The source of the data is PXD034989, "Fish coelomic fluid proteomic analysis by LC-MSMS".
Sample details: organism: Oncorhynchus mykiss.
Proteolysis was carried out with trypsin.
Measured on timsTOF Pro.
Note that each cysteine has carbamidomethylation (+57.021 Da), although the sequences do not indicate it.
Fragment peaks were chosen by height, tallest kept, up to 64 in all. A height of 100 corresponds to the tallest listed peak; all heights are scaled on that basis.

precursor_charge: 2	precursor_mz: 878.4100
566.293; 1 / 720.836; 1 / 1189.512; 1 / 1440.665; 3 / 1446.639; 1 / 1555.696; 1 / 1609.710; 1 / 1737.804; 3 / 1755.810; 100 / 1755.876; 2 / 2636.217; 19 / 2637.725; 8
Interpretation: SIDHLDDTEYKEYK (90%)
Modified residues: none | Mass error: +3.2 ppm | Bonds covered: 6 of 13 | Order not fixed by the main ion series: S1-I2, H4-L5, D6-Y10, K11-E12
Ion assignments:
b5: 566.293
y11 2+: 720.836
b10: 1189.512
y11: 1440.665
b12: 1446.639
y12: 1555.696
b13: 1609.710
precursor: 1755.810